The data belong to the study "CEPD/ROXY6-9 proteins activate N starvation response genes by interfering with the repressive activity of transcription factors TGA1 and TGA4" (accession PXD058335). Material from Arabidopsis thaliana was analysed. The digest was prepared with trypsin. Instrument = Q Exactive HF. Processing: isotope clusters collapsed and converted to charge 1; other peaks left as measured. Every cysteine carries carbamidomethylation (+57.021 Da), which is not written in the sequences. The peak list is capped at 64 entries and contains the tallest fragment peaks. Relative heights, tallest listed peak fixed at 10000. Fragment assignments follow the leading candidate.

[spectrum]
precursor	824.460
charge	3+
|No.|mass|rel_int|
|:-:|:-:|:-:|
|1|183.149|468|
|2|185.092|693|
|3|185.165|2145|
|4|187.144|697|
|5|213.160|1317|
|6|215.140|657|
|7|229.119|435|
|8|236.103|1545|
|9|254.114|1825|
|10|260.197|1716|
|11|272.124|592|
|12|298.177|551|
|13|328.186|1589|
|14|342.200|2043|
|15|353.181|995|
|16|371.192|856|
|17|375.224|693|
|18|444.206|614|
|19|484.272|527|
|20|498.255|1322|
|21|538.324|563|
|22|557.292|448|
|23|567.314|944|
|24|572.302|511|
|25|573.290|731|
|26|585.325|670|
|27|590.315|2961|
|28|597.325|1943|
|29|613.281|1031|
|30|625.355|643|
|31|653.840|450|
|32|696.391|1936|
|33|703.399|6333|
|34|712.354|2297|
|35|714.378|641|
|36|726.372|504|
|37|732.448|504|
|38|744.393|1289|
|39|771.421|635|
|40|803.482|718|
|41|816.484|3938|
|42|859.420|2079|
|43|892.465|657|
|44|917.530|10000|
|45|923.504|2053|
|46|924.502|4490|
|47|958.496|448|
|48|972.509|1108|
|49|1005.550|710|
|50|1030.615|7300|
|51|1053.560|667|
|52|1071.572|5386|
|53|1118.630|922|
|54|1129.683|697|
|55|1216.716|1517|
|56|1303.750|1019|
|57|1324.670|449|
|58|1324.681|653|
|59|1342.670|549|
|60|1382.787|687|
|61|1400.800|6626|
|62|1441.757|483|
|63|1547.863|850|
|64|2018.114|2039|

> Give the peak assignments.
{"int(PS)": 185.092, "a2": 185.165, "int(IT-CO)": 187.144, "b2": 213.160, "int(IT)": 215.140, "int(EV)": 229.119, "int(PSS-H2O)": 254.114, "y2": 260.197, "int(PSS)": 272.124, "int(PLS)": 298.177, "b3": 328.186, "int(PSSV)": 371.192, "y3": 375.224, "int(LQSD)": 444.206, "int(PLSAE)": 498.255, "b5": 538.324, "y5-H2O": 572.302, "y5-NH3": 573.290, "int(PSSVIT)": 585.325, "y5": 590.315, "int(PLSAEV)": 597.325, "b6": 625.355, "b7": 696.391, "y6": 703.399, "y7": 816.484, "y8": 917.530, "b9": 924.502, "y9": 1030.615, "b10-H2O": 1053.560, "b10": 1071.572, "y10": 1129.683, "y11": 1216.716, "y12": 1303.750, "b13-H2O": 1324.681, "y13-H2O": 1382.787, "y13": 1400.800, "b14": 1441.757, "y14": 1547.863}

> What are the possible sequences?
LVDPLSAEVFPSSVITLLQSDIK
Est. probability: 0.99